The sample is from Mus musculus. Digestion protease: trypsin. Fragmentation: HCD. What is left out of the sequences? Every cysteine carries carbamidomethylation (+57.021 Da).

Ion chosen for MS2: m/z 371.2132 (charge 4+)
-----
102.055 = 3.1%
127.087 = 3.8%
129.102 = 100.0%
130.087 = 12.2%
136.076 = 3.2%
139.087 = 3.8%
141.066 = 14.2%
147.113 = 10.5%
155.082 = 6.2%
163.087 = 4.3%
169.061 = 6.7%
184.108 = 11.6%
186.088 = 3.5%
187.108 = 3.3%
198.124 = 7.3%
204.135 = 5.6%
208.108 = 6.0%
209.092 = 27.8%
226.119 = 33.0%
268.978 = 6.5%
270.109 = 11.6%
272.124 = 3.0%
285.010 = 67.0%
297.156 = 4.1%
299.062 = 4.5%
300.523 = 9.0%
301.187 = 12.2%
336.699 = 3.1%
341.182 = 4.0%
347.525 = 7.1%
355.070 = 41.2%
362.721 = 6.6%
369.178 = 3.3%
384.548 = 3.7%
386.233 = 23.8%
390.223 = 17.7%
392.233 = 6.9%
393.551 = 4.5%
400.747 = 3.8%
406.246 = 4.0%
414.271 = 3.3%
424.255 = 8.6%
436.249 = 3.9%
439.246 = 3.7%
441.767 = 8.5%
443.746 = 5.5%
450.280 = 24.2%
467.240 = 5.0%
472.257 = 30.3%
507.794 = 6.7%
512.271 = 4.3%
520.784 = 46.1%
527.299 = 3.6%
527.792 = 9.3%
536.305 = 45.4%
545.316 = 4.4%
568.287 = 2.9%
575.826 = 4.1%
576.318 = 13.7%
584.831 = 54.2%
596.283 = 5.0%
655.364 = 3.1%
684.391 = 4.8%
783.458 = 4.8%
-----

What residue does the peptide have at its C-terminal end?
Lysine (K)

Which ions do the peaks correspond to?
y1-18: 129.10
y1-17: 130.09
y1: 147.11
b2-17: 169.06
b2: 186.09
y2-17: 187.11
y2: 204.14
b5-17(2+): 226.12
PGD internal: 270.11
GDV internal: 272.12
b3-17: 297.16
y8(3+): 300.52
PGDV internal: 369.18
y11(3+): 390.22
y7-17(2+): 392.23
y7(2+): 400.75
y8-17(2+): 441.77
y8(2+): 450.28
y9(2+): 507.79
y10-18(2+): 527.30
y10-17(2+): 527.79
y10(2+): 536.31
y5: 545.32
y11-18(2+): 575.83
y11-17(2+): 576.32
y11(2+): 584.83
y6-17: 684.39
y7-17: 783.46

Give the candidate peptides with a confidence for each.
ANKPGDVVRARNGK - 99%

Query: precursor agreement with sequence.
Taking 371.2128 as the calculated m/z, the error equals +1.0 ppm.

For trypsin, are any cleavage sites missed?
Yes, 2: after R9 and R11.

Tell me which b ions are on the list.
b2.